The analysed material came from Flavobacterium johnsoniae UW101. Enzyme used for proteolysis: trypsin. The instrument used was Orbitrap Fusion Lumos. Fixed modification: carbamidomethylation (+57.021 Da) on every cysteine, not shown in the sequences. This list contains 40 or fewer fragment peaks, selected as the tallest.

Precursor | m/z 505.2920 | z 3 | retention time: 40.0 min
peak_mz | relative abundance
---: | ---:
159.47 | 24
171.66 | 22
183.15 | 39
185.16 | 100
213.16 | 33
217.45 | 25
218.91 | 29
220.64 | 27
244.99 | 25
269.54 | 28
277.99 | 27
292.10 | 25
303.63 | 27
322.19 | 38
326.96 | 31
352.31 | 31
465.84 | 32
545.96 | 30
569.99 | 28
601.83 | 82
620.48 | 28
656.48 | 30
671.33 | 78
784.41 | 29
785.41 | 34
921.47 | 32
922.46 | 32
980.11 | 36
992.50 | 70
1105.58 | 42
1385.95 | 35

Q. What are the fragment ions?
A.
322.19	y2 +FR
671.33	y4 +WY
784.41	y5 +I
921.47	y6 +H
992.50	y7 +A
1105.58	y8 +I
601.83	y9²⁺ +P
213.16	b2 +LV
185.16	a2

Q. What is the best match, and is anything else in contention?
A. LVVPIAHIWYFR - almost certain

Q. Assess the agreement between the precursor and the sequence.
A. The computed m/z is 505.2941; the error is therefore -4.2 ppm.

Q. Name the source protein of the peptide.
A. DNA-directed RNA polymerase subunit beta' (rpoC, A5FIJ4), residues 107 to 118.

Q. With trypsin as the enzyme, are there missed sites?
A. It has none.

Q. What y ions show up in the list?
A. y2, y4, y5, y6, y7, y8 and y9.